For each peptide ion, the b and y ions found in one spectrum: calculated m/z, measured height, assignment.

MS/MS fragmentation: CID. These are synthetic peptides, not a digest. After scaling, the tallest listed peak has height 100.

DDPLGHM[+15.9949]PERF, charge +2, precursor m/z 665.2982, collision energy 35
322.187  4 <y(2)>
328.114  3 <b(3)>
416.692  3 <y(6)^2+>
441.198  2 <b(4)>
445.203  8 <y(7)^2+>
498.219  4 <b(5)>
501.745  3 <y(8)^2+>
548.283  26 <y(4)>
550.271  100 <y(9)^2+>
582.759  20 <b(10)^2+>
607.785  27 <y(10)^2+>
635.278  10 <b(6)>
695.318  13 <y(5)>
782.314  10 <b(7)>
832.377  8 <y(6)>
889.398  18 <y(7)>
1002.483  2 <y(8)>
1008.409  2 <b(9)>

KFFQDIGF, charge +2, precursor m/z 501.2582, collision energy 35
166.086  36 <y(1)>
223.108  59 <y(2)>
276.171  6 <b(2)>
333.666  4 <b(5)^2+>
336.192  11 <y(3)>
390.208  1 <b(6)^2+>
418.719  40 <b(7)^2+>
423.239  16 <b(3)>
451.219  19 <y(4)>
551.298  22 <b(4)>
579.277  11 <y(5)>
666.325  7 <b(5)>
726.346  8 <y(6)>
779.409  100 <b(6)>
836.430  57 <b(7)>

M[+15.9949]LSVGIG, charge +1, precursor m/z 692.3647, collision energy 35
261.127  14 <b(2)>
345.213  6 <y(4)>
348.159  7 <b(3)>
432.245  12 <y(5)>
447.227  11 <b(4)>
504.249  15 <b(5)>
545.329  6 <y(6)>
617.333  100 <b(6)>

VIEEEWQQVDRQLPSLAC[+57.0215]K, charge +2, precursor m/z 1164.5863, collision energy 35
378.181  9 <y(3)>
471.245  1 <b(4)>
491.265  6 <y(4)>
578.297  3 <y(5)>
600.288  2 <b(5)>
675.349  81 <y(6)>
707.877  1 <y(12)^2+>
770.873  5 <b(12)^2+>
771.906  6 <y(13)^2+>
786.367  6 <b(6)>
788.433  9 <y(7)>
827.415  5 <b(13)^2+>
864.946  14 <y(14)^2+>
914.425  5 <b(7)>
916.492  3 <y(8)>
929.467  11 <y(15)^2+>
976.000  1 <b(16)^2+>
993.989  16 <y(16)^2+>
1011.518  2 <b(17)^2+>
1042.484  8 <b(8)>
1058.510  12 <y(17)^2+>
1072.593  61 <y(9)>
1091.533  2 <b(18)^2+>
1115.052  3 <y(18)^2+>
1141.552  7 <b(9)>
1187.620  12 <y(10)>
1256.579  8 <b(10)>
1286.688  9 <y(11)>
1412.680  8 <b(11)>
1414.747  14 <y(12)>
1540.739  14 <b(12)>
1542.806  9 <y(13)>
1653.823  100 <b(13)>
1728.885  3 <y(14)>
1750.876  2 <b(14)>
1837.908  3 <b(15)>
1857.928  1 <y(15)>
1950.992  9 <b(16)>

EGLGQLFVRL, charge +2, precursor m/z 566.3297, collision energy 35
187.071  3 <b(2)>
288.203  55 <y(2)>
300.155  4 <b(3)>
357.177  2 <b(4)>
387.271  40 <y(3)>
388.245  7 <y(6)^2+>
416.756  3 <y(7)^2+>
473.298  13 <y(8)^2+>
485.235  8 <b(5)>
500.782  36 <b(9)^2+>
501.808  23 <y(9)^2+>
534.340  100 <y(4)>
598.320  5 <b(6)>
647.424  46 <y(5)>
745.388  7 <b(7)>
775.482  17 <y(6)>
832.504  21 <y(7)>
844.456  13 <b(8)>
945.588  2 <y(8)>

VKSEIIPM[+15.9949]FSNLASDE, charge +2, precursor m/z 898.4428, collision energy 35
421.157  2 <y(4)>
444.245  2 <b(4)>
534.241  1 <y(5)>
557.329  6 <b(5)>
648.284  1 <y(6)>
670.413  71 <b(6)>
723.887  1 <b(13)^2+>
735.316  3 <y(7)>
767.466  4 <b(7)>
824.916  12 <b(15)^2+>
882.384  3 <y(8)>
914.502  2 <b(8)>
1029.419  1 <y(9)>
1061.570  4 <b(9)>
1126.472  100 <y(10)>
1148.602  2 <b(10)>
1239.556  9 <y(11)>
1262.645  2 <b(11)>
1375.729  4 <b(12)>
1446.766  3 <b(13)>
1568.715  1 <y(14)>

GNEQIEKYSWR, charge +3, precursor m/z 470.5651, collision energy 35
172.072  8 <b(2)>
175.119  2 <y(1)>
224.619  2 <y(3)^2+>
301.114  5 <b(3)>
306.150  3 <y(4)^2+>
361.198  21 <y(2)>
370.198  23 <y(5)^2+>
400.201  7 <b(7)^2+>
429.173  3 <b(4)>
434.719  32 <y(6)^2+>
448.230  27 <y(3)>
481.733  1 <b(8)^2+>
491.261  24 <y(7)^2+>
525.249  12 <b(9)^2+>
542.257  4 <b(5)>
555.291  23 <y(8)^2+>
611.294  44 <y(4)>
618.288  1 <b(10)^2+>
619.812  100 <y(9)^2+>
671.299  7 <b(6)>
799.394  2 <b(7)>

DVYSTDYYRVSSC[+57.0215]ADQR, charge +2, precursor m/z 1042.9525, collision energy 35
303.178  15 <y(2)>
378.166  1 <b(3)>
489.242  3 <y(4)>
582.254  2 <b(9)^2+>
621.288  1 <y(10)^2+>
649.272  4 <y(5)>
702.820  85 <y(11)^2+>
718.820  1 <b(12)^2+>
736.304  7 <y(6)>
760.333  5 <y(12)^2+>
810.857  2 <y(13)^2+>
823.336  13 <y(7)>
834.354  1 <b(14)^2+>
844.336  2 <b(7)>
854.373  4 <y(14)^2+>
922.405  10 <y(8)>
935.905  7 <y(15)^2+>
985.439  100 <y(16)^2+>
1007.399  6 <b(8)>
1163.500  7 <b(9)>
1262.569  4 <b(10)>
1349.601  4 <b(11)>
1404.632  1 <y(11)>
1436.633  1 <b(12)>
1596.663  1 <b(13)>
1667.701  10 <b(14)>
1782.728  60 <b(15)>
1910.786  4 <b(16)>